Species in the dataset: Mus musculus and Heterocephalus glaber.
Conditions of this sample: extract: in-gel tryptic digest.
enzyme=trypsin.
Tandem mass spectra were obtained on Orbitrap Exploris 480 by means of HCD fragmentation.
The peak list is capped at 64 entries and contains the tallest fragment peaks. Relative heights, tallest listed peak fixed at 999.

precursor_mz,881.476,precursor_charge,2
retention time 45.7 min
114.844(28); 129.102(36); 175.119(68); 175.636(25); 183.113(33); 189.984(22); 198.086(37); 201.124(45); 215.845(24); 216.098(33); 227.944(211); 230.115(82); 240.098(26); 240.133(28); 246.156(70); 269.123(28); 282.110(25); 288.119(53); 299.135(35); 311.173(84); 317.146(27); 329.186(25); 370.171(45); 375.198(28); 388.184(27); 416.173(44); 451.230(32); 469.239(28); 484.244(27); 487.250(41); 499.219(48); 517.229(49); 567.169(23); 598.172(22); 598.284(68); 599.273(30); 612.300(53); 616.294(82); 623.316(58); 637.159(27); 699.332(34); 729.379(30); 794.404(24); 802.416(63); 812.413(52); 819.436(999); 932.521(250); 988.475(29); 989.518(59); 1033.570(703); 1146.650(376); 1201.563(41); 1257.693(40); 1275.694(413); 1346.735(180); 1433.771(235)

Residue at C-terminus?
Arginine [R].

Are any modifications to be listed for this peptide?
No, none.

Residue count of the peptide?
16 residues long.

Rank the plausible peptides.
  VTQSAEITIPVTFEAR, 0.99

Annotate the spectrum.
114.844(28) [unassigned]; 129.102(36) [unassigned]; 175.119(68) [y1+]; 175.636(25) [unassigned]; 183.113(33) [b2-H2O+]; 189.984(22) [unassigned]; 198.086(37) [int QS-H2O]; 201.124(45) [b2+]; 215.845(24) [unassigned]; 216.098(33) [int QS]; 227.944(211) [unassigned]; 230.115(82) [int TQ]; 240.098(26) [unassigned]; 240.133(28) [unassigned]; 246.156(70) [y2+]; 269.123(28) [unassigned]; 282.110(25) [unassigned]; 288.119(53) [int SAE]; 299.135(35) [int TQS-H2O]; 311.173(84) [b3-H2O+]; 317.146(27) [int TQS]; 329.186(25) [b3+]; 370.171(45) [unassigned]; 375.198(28) [y3+]; 388.184(27) [int TQSA]; 416.173(44) [unassigned]; 451.230(32) [unassigned]; 469.239(28) [b5-H2O+]; 484.244(27) [unassigned]; 487.250(41) [b5+]; 499.219(48) [unassigned]; 517.229(49) [unassigned]; 567.169(23) [unassigned]; 598.172(22) [unassigned]; 598.284(68) [b6-H2O+]; 599.273(30) [b6-NH3+]; 612.300(53) [unassigned]; 616.294(82) [b6+]; 623.316(58) [y5+]; 637.159(27) [unassigned]; 699.332(34) [unassigned]; 729.379(30) [b7+]; 794.404(24) [unassigned]; 802.416(63) [y7-NH3+]; 812.413(52) [b8-H2O+]; 819.436(999) [y7+]; 932.521(250) [y8+]; 988.475(29) [unassigned]; 989.518(59) [unassigned]; 1033.570(703) [y9+]; 1146.650(376) [y10+]; 1201.563(41) [unassigned]; 1257.693(40) [y11-H2O+]; 1275.694(413) [y11+]; 1346.735(180) [y12+]; 1433.771(235) [y13+]

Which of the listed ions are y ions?
y1, y2, y3, y5, y7, y8, y9, y10, y11, y12 and y13.

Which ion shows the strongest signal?
The m/z 819.436 peak is y7+, meaning the last 7 residues (PVTFEAR), charge 1+.

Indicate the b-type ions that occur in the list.
b2, b3, b5, b6 and b7.